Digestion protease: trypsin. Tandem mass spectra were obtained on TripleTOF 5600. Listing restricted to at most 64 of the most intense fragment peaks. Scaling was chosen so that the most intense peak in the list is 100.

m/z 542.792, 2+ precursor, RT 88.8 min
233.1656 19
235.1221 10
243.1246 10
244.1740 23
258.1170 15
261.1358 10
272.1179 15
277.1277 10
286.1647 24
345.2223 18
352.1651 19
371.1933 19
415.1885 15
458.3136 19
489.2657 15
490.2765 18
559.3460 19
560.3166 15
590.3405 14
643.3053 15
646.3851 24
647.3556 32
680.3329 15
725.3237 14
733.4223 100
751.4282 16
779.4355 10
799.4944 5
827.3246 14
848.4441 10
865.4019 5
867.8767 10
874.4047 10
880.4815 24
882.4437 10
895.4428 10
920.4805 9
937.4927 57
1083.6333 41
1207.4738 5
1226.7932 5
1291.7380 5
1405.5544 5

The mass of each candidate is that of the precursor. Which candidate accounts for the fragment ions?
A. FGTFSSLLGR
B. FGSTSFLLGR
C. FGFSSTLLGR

FGFSSTLLGR, choice C. Matching b and y ions: 5 for A, 4 for B and 8 for C.

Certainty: confident, 99%
Fragment annotation: y7 at 733.4223 | y9 at 937.4927 | y8 at 880.4815 | y6 at 646.3851 | b3 at 352.1651 | y5 at 559.3460 | y4 at 458.3136 | y3 at 345.2223 | y9-NH3 at 920.4805